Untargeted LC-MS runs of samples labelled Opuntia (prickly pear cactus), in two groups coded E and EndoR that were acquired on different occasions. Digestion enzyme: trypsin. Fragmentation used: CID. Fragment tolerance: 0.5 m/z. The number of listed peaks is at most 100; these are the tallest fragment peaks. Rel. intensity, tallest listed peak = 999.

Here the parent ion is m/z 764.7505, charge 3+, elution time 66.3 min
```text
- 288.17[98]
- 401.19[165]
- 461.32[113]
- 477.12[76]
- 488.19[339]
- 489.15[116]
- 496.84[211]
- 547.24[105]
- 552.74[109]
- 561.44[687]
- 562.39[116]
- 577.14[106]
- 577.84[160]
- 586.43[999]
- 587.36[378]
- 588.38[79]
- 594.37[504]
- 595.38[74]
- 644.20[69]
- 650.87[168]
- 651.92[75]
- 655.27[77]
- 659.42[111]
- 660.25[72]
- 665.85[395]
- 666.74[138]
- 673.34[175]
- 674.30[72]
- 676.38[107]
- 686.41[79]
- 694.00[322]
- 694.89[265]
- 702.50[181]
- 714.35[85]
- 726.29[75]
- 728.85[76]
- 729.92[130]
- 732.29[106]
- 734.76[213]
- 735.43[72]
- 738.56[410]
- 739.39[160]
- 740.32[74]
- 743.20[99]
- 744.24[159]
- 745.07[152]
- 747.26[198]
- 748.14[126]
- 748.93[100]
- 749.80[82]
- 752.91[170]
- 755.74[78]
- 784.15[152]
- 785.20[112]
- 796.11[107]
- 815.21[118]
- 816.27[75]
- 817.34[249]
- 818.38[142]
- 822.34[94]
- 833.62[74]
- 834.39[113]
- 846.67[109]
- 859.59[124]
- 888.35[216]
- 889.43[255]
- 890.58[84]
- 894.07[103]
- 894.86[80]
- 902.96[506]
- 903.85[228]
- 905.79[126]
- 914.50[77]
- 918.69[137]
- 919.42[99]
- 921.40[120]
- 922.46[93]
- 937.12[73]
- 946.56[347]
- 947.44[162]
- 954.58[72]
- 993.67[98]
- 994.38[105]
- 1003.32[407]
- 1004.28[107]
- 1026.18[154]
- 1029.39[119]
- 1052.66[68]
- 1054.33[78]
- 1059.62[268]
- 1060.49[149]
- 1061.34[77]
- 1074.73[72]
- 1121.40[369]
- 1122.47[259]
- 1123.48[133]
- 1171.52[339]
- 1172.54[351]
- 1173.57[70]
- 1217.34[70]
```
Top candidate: RFQQVYVAEPSVADTISILR - 99%
Chemical formula: C103H166N28O31; Precursor mass error: +1.0 ppm; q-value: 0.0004; Stretches of unproven order: R1-Y6, P10-V12, T15-I16, L19-R20
Fragment matches:
288.17  y2
401.19  y3
461.32  b7^2
488.19  y4
489.15  y4 isotope
496.84  b8^2
561.44  b9^2
586.43  y11^2
644.20  b11-H2O^2
650.87  y12^2
686.41  y13^2
738.56  b13^2
796.11  b14^2
817.34  y7
818.38  y7 isotope
822.34  b6
888.35  y8
902.96  b16^2
921.40  b7
946.56  b17^2
1003.32  b18^2
1059.62  b19^2 or y19-H2O^2
1121.40  b9
1122.47  b9 isotope
1171.52  y11